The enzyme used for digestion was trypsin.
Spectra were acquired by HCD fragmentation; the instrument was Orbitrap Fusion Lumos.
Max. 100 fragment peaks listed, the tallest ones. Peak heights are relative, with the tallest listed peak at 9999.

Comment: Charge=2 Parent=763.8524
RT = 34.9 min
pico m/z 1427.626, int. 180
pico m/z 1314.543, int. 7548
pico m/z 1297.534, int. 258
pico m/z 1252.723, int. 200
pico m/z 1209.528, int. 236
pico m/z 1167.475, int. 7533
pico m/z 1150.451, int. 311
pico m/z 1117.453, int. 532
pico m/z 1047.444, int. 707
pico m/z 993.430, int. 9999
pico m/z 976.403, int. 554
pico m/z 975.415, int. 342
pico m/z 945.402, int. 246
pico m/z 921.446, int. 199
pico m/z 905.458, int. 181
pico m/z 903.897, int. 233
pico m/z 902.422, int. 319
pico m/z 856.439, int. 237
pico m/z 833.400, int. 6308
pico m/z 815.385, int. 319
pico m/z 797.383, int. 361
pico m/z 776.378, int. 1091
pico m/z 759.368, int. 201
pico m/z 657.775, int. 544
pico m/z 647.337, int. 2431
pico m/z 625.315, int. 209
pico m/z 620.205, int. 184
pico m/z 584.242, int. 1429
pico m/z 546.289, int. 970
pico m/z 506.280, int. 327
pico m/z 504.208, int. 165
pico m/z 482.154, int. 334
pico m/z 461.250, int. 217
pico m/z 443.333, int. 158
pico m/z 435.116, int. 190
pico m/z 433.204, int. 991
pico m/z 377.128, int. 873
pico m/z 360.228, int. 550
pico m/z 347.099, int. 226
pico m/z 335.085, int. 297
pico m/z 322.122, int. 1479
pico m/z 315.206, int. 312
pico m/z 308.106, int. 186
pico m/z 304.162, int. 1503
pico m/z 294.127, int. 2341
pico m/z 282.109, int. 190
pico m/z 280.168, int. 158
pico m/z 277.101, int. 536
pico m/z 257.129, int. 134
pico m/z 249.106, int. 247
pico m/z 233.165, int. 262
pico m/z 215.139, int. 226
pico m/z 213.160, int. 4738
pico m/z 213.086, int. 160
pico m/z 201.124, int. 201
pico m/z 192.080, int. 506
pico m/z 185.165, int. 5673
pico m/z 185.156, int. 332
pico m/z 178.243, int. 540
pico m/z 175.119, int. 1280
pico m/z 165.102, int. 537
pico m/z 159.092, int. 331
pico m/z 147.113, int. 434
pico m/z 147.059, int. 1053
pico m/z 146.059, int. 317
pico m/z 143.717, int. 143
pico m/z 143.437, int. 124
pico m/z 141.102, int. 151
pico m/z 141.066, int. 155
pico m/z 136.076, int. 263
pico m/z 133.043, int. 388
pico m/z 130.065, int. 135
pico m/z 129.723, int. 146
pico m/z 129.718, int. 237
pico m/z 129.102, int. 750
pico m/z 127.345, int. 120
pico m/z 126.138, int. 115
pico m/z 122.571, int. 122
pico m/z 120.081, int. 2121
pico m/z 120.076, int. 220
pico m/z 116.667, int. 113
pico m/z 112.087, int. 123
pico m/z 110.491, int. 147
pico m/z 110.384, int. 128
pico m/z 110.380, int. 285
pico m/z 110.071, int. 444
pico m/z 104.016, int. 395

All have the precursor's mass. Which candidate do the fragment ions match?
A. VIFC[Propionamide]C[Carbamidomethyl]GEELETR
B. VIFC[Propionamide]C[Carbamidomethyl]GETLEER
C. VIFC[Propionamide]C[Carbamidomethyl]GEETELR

Answer: B
The matched b and y ions number 12 for A, 15 for B and 12 for C.

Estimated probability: 0.90
Fragment annotation: 993.430 y8 | 1314.543 y10 | 1167.475 y9 | 833.400 y7 | 185.165 a2 | 213.160 b2 | 647.337 y5 | 294.127 internal FC[Propionamide]-CO | 120.081 immonium F | 304.162 y2 | 322.122 internal FC[Propionamide] | 584.242 y9++ | 175.119 y1 | 776.378 y6 | 433.204 y3 | 546.289 y4 | 976.403 y8-NH3 | 360.228 b3 | 657.775 y10++ | 133.043 immonium C(cam) | 975.415 y8-H2O | 482.154 internal FC[Propionamide]C[Carbamidomethyl] | 815.385 y7-H2O | 1150.451 y9-NH3 | 335.085 internal C[Propionamide]C[Carbamidomethyl] | 347.099 internal C[Carbamidomethyl]GE | 215.139 internal TL | 1427.626 y11 | 112.087 immonium R-NH3